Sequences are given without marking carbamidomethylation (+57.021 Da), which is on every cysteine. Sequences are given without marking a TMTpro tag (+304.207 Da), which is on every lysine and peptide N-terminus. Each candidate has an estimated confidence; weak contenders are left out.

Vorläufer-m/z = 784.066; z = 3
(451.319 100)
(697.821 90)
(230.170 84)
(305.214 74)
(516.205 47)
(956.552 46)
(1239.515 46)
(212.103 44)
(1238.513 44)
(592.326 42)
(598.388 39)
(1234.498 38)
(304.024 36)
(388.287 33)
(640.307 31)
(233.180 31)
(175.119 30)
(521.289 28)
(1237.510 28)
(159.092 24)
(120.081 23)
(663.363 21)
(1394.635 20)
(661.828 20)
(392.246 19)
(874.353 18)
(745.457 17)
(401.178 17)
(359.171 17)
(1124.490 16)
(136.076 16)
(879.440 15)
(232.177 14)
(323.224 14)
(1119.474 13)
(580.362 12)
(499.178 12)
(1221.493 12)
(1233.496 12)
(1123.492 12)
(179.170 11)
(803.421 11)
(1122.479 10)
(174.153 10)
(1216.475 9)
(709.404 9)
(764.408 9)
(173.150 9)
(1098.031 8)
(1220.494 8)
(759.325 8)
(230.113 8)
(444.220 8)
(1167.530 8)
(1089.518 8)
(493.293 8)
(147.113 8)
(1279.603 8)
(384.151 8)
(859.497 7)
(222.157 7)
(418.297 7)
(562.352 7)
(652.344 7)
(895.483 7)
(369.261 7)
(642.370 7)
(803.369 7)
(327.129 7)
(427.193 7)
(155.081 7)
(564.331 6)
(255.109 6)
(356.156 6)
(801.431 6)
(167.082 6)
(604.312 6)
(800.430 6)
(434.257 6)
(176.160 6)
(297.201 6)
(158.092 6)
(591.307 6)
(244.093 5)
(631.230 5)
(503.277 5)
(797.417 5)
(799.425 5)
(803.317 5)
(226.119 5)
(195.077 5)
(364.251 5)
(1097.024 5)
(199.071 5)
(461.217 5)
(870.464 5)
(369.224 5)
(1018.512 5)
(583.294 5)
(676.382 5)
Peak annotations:
120.081 F immonium
305.214 tag ion
327.129 DPN internal
359.171 PNF internal
364.251 a1
392.246 b1
401.178 DRE internal
444.220 ATDR internal
451.319 y1
493.293 a2
503.277 b2-H2O
516.205 DRED internal
521.289 b2
564.331 a3
592.326 b3
598.388 y2
640.307 b9 2+
663.363 b4
697.821 b10 2+
745.457 y3
764.408 b5
803.369 b12 2+
859.497 y4
879.440 b6
956.552 y5
1018.512 b7-NH3
1279.603 b9
1394.635 b10
Candidate sequences:
* SEAATDREDDPNFFK	confident, 99%
Mods: only the fixed ones; Chemical formula: C90[13C]14H158N22[15N]4O35; Theoretical neutral mass: 2349.1734 Da; Share of listed intensity explained: 43%; Cleavages seen: 12 of 14; Source protein: Glutamate dehydrogenase 1, mitochondrial (Glud1, P10860); Protein positions: 54-68; Taxon: Rattus norvegicus; Peptide ends: one end was not made by the enzyme; Order taken from the database: R7-D9

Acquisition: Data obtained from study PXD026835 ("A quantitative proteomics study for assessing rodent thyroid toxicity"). Biological source: Rattus norvegicus. Experimental condition: strain: Wistar (RjHan:WI), male; material: liver; fraction: 2. Enzyme used for proteolysis: trypsin. How were the spectra acquired? On Q Exactive HF, using HCD.